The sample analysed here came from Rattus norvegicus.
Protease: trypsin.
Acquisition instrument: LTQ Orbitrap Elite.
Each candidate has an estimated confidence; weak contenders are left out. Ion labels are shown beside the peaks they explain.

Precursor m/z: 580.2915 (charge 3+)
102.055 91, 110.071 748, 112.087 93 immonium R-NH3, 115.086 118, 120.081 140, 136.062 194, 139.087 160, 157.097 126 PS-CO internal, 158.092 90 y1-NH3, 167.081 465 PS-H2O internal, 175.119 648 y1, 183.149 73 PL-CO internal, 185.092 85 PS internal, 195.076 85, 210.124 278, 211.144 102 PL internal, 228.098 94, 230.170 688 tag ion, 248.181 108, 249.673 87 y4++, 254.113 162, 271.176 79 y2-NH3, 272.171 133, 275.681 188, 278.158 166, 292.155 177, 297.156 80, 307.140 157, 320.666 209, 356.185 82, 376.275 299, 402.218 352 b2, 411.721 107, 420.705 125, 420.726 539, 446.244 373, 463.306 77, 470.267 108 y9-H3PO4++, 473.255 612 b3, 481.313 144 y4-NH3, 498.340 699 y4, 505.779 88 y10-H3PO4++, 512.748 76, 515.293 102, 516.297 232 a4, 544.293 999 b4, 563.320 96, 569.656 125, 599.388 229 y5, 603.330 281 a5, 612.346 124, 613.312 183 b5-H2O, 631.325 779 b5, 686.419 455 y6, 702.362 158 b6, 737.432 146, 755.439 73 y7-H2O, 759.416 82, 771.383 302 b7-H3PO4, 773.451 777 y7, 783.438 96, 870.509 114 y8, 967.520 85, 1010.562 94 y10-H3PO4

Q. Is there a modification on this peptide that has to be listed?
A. Yes, it carries a TMT 6/10/11-plex tag on the N-terminus and phosphorylation on S7.

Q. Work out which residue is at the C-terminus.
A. R = arginine.

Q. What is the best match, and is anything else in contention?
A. {"[+229.1629]-GDAASAS[+79.9663]PSSTPLIR": "secure"}

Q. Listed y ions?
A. y1, y4, y5, y6, y7 and y8.

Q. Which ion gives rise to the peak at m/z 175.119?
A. The peak at m/z 175.119 is the ion y1, which here means the last residue (R), charge 1+.

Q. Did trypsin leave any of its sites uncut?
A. There are none.